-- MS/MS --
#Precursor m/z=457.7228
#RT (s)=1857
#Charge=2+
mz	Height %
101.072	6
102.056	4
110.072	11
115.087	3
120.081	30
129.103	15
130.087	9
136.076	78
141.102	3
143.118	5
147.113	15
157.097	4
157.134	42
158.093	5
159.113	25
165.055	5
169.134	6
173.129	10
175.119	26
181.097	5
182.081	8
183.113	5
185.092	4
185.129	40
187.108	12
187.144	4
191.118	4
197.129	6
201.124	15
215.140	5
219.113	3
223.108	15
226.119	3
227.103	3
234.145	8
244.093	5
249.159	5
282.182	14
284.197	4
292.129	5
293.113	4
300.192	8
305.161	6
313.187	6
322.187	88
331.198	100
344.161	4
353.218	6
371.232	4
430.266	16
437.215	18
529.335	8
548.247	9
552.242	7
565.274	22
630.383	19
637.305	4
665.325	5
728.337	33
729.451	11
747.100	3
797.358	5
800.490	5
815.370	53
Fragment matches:
y1: 175.12
y2: 322.19
y3: 437.22
y4: 565.27
y5: 728.34
y6: 815.37
b2: 187.11
y1-NH3: 158.09
y2-NH3: 305.16
y4-NH3: 548.25
y6-H2O: 797.36
a2: 159.11
internal QD: 244.09
internal YQ: 292.13
imm Q: 101.07
imm F: 120.08
imm Y: 136.08
Sequence: VSYQDFR [0.99]
Modifications: none
Formula: C41H59N11O13
Share of listed intensity explained: 47%
Cleavages seen: 6 of 6
Order taken from the database: none

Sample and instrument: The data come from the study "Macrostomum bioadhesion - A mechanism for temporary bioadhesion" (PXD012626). The sample derives from Macrostomum lignano. Recorded for this sample: strain: DV1; material: tail tissue; extract: deglycosylated. Cleaved with trypsin. The instrument in this experiment was Q Exactive; ions were fragmented by HCD.